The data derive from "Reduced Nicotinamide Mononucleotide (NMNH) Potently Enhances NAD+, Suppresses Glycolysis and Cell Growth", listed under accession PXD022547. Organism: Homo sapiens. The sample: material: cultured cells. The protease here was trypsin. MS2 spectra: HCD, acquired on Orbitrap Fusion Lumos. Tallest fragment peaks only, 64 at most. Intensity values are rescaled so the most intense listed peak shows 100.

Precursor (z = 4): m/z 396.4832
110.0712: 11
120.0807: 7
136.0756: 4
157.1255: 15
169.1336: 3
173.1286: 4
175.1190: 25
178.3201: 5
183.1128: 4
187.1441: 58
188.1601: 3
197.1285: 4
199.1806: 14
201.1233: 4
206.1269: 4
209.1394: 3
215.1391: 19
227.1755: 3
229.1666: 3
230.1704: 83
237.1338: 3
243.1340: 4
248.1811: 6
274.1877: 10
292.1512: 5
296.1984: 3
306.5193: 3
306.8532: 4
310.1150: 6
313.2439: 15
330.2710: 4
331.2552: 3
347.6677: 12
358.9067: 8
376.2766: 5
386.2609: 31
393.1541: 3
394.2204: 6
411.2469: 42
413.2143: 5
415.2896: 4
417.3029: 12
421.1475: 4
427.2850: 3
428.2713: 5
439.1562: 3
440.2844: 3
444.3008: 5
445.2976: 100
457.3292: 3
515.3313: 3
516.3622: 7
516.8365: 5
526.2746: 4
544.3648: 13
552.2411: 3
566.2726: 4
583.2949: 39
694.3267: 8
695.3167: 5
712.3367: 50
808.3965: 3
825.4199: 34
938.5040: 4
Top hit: SK[+229.1629]VTLLEGDHVR (high)
PTMs: a TMT 6/10/11-plex tag on K2; Calculated mass: 1581.9041 Da; Bond coverage: 10 of 11; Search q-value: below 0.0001; From protein: Cold shock domain-containing protein E1 (CSDE1, O75534); Residues: 306-317; Taxon: Homo sapiens; Precursor neutral mass: 1581.904 Da; Order taken from the database: S1-K2
Fragment assignments: 445.2976 -> b2; 230.1704 -> tag ion; 187.1441 -> int(TL-CO); 712.3367 -> y6; 411.2469 -> y3; 583.2949 -> y5; 825.4199 -> y7; 175.1190 -> y1; 215.1391 -> int(TL); 199.1806 -> int(LL-CO); 544.3648 -> b3; 417.3029 -> a2; 347.6677 -> y6-H2O^2+; 110.0712 -> imm(H); 274.1877 -> y2; 694.3267 -> y6-H2O; 310.1150 -> int(GDH); 394.2204 -> y3-NH3; 428.2713 -> b2-NH3; 413.2143 -> y7^2+; 292.1512 -> y5^2+; 695.3167 -> y6-NH3; 243.1340 -> int(LE); 173.1286 -> int(VT-CO); 201.1233 -> int(VT); 197.1285 -> int(TL-H2O); 183.1128 -> int(VT-H2O); 206.1269 -> y3^2+; 938.5040 -> y8; 526.2746 -> y4; 566.2726 -> y5-NH3; 439.1562 -> int(EGDH); 427.2850 -> b2-H2O; 808.3965 -> y7-NH3; 209.1394 -> int(HV-CO); 237.1338 -> int(HV); 227.1755 -> int(LL)